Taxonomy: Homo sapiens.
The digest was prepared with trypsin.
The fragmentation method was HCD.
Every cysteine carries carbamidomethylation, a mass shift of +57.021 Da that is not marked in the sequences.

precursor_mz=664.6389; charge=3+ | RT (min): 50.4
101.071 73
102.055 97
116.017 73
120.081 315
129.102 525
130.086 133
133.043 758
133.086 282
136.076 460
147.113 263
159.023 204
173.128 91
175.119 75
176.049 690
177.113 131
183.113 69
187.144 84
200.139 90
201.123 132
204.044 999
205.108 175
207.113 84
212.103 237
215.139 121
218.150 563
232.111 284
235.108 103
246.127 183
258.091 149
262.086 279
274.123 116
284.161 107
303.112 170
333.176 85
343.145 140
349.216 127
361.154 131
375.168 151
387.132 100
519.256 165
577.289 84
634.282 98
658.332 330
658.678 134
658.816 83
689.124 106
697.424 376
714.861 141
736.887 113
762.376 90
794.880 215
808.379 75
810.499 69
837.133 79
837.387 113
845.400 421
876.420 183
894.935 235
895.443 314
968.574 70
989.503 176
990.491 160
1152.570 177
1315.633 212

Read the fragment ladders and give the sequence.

The uncharged mass of the precursor at m/z 664.6389 (3+) is 1990.895 Da.

Here is the y series, read from the C-terminus and starting from water plus a proton (19.018):
y1 147.113: +128.095 = K
y2 218.150: +71.037 = A
y3 333.176: +115.026 = D
y4 519.256: +186.080 = W
y5 634.282: +115.026 = D
y6 762.376: +128.094 = K
y7 876.420: +114.044 = N
y8 989.503: +113.083 = L/I
y9 1152.570: +163.067 = Y
y10 1315.633: +163.063 = Y
Spacing between the final y ion and MH+: 676.27 = a gap, not read here

Start at 1.007 (a proton) and follow the b series from the N-terminus:
b1 204.044: +203.037 = C(+57.02) with the terminal +43.01
b2 303.112: +99.068 = V

Given the precursor mass, the b ion at 303.112 and the y ion at 1315.633 break bonds that are 374.16 apart: a gap, not read here

What the steps support is [Carbamyl]-CV[374.16 Da]YYLNKDWDAK; they leave the rest open. L = Leu or Ile.

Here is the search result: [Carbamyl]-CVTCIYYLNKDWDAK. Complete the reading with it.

Gap 374.16 -> TC[Carbamidomethyl]I (374.162)
Calculated mass 1990.892 Da; observed 1990.895 Da.

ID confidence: near certain, 99%
Assigned peaks: 204.044 is b1, 133.043 is Imm-C(cam), 176.049 is a1, 218.150 is y2, 129.102 is y1-H2O, 136.076 is Imm-Y, 845.400 is y13++, 895.443 is y14++ 13C, 262.086 is internal TC, 147.113 is y1, 894.935 is y14++, 794.880 is y12++, 1315.633 is y10, 876.420 is y7, 246.127 is internal CI-CO, 1152.570 is y9, 989.503 is y8, 303.112 is b2, 519.256 is y4, 375.168 is internal TCI, 714.861 is y11++, 343.145 is internal VTC-H2O, 130.086 is y1-NH3, 201.123 is y2-NH3, 361.154 is internal VTC, 274.123 is internal CI, 634.282 is y5, 200.139 is y2-H2O, 762.376 is y6, 333.176 is y3